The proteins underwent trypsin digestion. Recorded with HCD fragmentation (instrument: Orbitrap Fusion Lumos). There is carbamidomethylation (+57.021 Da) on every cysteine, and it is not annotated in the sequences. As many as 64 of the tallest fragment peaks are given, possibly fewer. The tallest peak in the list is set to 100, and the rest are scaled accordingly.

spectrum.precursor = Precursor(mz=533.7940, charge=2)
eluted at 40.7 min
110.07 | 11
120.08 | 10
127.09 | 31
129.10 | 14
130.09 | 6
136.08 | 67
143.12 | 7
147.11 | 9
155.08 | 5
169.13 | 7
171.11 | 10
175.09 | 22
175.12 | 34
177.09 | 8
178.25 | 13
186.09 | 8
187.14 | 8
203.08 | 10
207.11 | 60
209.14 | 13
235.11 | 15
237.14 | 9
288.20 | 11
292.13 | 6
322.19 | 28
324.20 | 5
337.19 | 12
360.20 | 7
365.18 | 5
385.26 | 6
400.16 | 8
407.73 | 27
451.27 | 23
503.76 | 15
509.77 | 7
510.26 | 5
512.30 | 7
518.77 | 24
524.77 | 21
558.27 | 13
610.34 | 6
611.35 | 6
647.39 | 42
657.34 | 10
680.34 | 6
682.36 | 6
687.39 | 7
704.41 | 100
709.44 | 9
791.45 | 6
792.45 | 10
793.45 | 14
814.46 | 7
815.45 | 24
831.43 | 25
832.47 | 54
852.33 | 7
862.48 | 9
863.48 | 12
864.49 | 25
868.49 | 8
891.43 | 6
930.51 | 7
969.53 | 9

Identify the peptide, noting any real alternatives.
1. AYQGPVYIR: 90%

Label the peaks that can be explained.
175.12 is y1, 288.20 is y2, 451.27 is y3, 647.39 is y5, 324.20 is y5++, 704.41 is y6, 832.47 is y7, 235.11 is b2, 687.39 is y6-NH3, 815.45 is y7-NH3, 207.11 is a2, 127.09 is GP-CO internal, 155.08 is GP internal, 186.09 is QG internal, 292.13 is YQ internal, 136.08 is immonium Y

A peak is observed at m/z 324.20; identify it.
The peak at m/z 324.20 belongs to y5++, i.e. the last 5 residues (PVYIR), charge 2+.

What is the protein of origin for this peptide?
Transketolase subunit B (Moth_0237, Q2RLW7), residues 153 to 161 (other genes whose proteins hold it: 1).

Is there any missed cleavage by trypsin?
There are none.